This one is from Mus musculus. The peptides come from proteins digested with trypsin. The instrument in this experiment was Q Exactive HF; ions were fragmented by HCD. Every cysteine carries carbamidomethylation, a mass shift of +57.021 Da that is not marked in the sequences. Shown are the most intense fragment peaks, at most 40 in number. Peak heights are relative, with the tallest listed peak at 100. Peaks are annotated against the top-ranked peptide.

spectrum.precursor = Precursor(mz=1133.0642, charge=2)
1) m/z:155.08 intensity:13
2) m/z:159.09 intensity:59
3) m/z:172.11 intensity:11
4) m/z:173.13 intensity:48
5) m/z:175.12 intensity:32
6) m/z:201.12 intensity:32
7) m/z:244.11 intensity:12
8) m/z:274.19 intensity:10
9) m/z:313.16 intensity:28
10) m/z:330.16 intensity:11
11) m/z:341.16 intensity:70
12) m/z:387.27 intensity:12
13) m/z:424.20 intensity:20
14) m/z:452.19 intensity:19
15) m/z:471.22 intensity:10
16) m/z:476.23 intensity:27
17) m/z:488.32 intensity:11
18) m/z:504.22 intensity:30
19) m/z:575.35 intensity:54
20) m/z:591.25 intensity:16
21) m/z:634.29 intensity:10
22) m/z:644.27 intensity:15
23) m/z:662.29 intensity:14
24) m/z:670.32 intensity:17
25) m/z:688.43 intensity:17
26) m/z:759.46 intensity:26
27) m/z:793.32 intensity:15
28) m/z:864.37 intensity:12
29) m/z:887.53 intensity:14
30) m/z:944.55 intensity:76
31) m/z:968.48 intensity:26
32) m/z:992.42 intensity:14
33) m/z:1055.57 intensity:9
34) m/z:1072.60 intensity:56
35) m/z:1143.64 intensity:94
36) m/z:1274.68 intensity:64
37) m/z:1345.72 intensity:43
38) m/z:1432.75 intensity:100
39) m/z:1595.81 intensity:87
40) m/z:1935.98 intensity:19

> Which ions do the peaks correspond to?
155.08 [internal PG], 159.09 [imm W], 173.13 [a2], 175.12 [y1], 201.12 [b2], 244.11 [internal GW], 274.19 [y2], 330.16 [b3], 341.16 [internal PGW], 387.27 [y3], 488.32 [y4], 504.22 [internal PGWY], 575.35 [y5], 591.25 [internal PGWYS], 662.29 [internal PGWYSA], 670.32 [b6], 688.43 [y6], 759.46 [y7], 887.53 [y8], 944.55 [y9], 968.48 [y18^2], 1055.57 [y10-NH3], 1072.60 [y10], 1143.64 [y11], 1274.68 [y12], 1345.72 [y13], 1432.75 [y14], 1595.81 [y15]

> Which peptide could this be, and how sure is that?
SLEPGWYSAMAQGQAISTLVR - confident, 99%

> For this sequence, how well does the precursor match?
We calculate m/z 1133.0703, so the error is -5.3 ppm.

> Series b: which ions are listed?
b2, b3 and b6.